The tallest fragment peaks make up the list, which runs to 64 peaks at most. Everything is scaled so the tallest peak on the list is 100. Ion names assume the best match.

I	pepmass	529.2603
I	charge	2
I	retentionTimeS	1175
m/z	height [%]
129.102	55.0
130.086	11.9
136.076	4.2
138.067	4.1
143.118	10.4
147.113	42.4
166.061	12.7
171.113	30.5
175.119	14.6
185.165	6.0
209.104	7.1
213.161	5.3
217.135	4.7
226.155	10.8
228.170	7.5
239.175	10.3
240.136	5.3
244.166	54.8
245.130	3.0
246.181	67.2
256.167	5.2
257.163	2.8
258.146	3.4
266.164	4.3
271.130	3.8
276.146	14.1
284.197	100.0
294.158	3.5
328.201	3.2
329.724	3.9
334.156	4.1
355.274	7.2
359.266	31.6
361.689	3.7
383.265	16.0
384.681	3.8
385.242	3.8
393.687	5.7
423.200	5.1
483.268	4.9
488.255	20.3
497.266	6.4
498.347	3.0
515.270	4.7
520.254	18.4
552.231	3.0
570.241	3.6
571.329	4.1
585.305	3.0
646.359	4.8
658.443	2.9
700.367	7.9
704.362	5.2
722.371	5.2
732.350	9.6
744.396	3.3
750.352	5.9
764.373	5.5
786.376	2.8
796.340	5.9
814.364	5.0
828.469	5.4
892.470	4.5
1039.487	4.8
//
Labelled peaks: 147.113 -> y1 +K; 244.166 -> y2 +P; 764.373 -> y6; 892.470 -> y7 +K; 166.061 -> b1 +[Formyl]-H; 294.158 -> b2 +K; 423.200 -> b3 +E; 570.241 -> b4 +M[Oxidation]; 814.364 -> b6 +PF; 129.102 -> y1-H2O; 130.086 -> y1-NH3; 226.155 -> y2-H2O; 571.329 -> y5-CH4SO; 700.367 -> y6-CH4SO; 828.469 -> y7-CH4SO; 276.146 -> b2-H2O; 552.231 -> b4-H2O; 796.340 -> b6-H2O; 138.067 -> a1; 266.164 -> a2; 497.266 -> precursor-CH4SO(2+); 520.254 -> precursor-H2O(2+)
Leading candidate: [Formyl]-HKEM[Oxidation]PFPK
Posterior probability: 0.90
Molecular formula: C48H72N12O13S
Calculated monoisotopic mass: 1056.5063 Da
Precursor mass error: -0.2 ppm
Share of listed intensity explained: 39%
Measured neutral mass: 1056.506 Da
Residues whose order the peaks leave open: P5-F6

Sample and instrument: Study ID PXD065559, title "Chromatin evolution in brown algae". Conditions of this sample: organism: Undaria pinnatifida; medium: Provasoli enriched seawater; extract: acid-extracted histones, in-gel trypsin digest; method: Orbitrap Astral, data-dependent acquisition. The protein sample was treated with trypsin for digestion. Dissociation method: HCD.